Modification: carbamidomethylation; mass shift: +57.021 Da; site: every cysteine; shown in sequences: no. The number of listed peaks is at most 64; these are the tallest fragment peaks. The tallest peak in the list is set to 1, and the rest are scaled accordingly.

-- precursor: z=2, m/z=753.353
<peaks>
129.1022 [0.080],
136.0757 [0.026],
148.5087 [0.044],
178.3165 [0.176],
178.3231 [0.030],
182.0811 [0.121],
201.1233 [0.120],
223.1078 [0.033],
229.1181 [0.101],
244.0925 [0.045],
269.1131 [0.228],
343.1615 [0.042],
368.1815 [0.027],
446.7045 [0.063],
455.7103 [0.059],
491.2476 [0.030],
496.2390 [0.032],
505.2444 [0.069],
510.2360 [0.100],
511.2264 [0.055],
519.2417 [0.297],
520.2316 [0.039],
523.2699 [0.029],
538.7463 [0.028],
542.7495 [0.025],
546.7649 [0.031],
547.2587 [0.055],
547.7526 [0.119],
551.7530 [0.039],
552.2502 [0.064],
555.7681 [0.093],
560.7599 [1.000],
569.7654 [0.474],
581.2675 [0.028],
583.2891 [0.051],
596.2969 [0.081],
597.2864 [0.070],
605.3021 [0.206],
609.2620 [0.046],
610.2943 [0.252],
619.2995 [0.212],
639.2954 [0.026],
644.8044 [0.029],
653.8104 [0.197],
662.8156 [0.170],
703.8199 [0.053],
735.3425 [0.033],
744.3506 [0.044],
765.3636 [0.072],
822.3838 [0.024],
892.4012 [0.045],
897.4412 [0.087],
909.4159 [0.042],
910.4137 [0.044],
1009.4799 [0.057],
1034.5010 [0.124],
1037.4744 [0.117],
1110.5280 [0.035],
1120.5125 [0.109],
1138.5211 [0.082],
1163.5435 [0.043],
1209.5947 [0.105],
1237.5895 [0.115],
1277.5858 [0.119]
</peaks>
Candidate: VENEHRGSQTVSY 0.99
Calculated monoisotopic mass: 1504.6906 Da
Matched intensity: 75%
Bond coverage: 12 of 12
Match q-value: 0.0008
From protein: IgGFc-binding protein (FCGBP, Q9Y6R7)
Taxon: Homo sapiens
Measured neutral mass: 1504.691 Da
Order not shown by the fragments: none
Labelled peaks:
<peaks>
129.1022 [0.080] unknown,
136.0757 [0.026] imm. Y,
148.5087 [0.044] unknown,
178.3165 [0.176] unknown,
178.3231 [0.030] unknown,
182.0811 [0.121] y1,
201.1233 [0.120] a2,
223.1078 [0.033] unknown,
229.1181 [0.101] b2,
244.0925 [0.045] int EN,
269.1131 [0.228] y2,
343.1615 [0.042] b3,
368.1815 [0.027] y3,
446.7045 [0.063] unknown,
455.7103 [0.059] unknown,
491.2476 [0.030] unknown,
496.2390 [0.032] unknown,
505.2444 [0.069] unknown,
510.2360 [0.100] b9-18^2,
511.2264 [0.055] unknown,
519.2417 [0.297] b9^2,
520.2316 [0.039] unknown,
523.2699 [0.029] unknown,
538.7463 [0.028] unknown,
542.7495 [0.025] unknown,
546.7649 [0.031] unknown,
547.2587 [0.055] unknown,
547.7526 [0.119] unknown,
551.7530 [0.039] unknown,
552.2502 [0.064] unknown,
555.7681 [0.093] unknown,
560.7599 [1.000] b10-18^2,
569.7654 [0.474] b10^2,
581.2675 [0.028] a5,
583.2891 [0.051] unknown,
596.2969 [0.081] unknown,
597.2864 [0.070] y5,
605.3021 [0.206] unknown,
609.2620 [0.046] b5,
610.2943 [0.252] b11-18^2,
619.2995 [0.212] b11^2,
639.2954 [0.026] y11^2,
644.8044 [0.029] unknown,
653.8104 [0.197] b12-18^2,
662.8156 [0.170] b12^2,
703.8199 [0.053] y12^2,
735.3425 [0.033] unknown,
744.3506 [0.044] prec-18^2,
765.3636 [0.072] b6,
822.3838 [0.024] b7,
892.4012 [0.045] unknown,
897.4412 [0.087] y8,
909.4159 [0.042] b8,
910.4137 [0.044] b8 M+1,
1009.4799 [0.057] a9,
1034.5010 [0.124] y9,
1037.4744 [0.117] b9,
1110.5280 [0.035] a10,
1120.5125 [0.109] b10-18,
1138.5211 [0.082] b10,
1163.5435 [0.043] y10,
1209.5947 [0.105] a11,
1237.5895 [0.115] b11,
1277.5858 [0.119] y11
</peaks>

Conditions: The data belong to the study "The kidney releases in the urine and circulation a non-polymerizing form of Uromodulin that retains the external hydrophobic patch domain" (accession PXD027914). Organism(s): Homo sapiens. Experimental condition: method: Orbitrap Fusion Lumos, chymotrypsin digest, EThcD. The digestion used chymotrypsin. How were the ions fragmented? By HCD.